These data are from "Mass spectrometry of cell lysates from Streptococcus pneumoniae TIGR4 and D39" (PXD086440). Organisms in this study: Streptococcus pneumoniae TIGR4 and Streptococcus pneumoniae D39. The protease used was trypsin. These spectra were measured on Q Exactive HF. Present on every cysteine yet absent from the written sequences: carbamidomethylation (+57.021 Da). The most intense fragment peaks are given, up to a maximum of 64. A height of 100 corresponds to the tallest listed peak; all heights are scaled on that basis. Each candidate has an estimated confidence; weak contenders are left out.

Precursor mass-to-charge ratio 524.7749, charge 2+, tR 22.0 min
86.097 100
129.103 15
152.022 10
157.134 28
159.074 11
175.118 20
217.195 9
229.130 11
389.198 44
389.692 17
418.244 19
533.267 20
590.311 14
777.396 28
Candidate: ASIPFDKDR (99%)
Modifications: none | Formula: C46H73N13O15 | Monoisotopic mass: 1047.5349 Da | Error: +0.3 ppm | Intensity explained: 70% | Backbone bonds with an ion: 5 of 8 | Order taken from the database: A1-S2, P4-F5, K7-D8
Interpreted peaks: 86.097: L/I immonium | 159.074: b2 | 175.118: y1 | 389.198: y6++ | 418.244: y3 | 533.267: y4 | 777.396: y6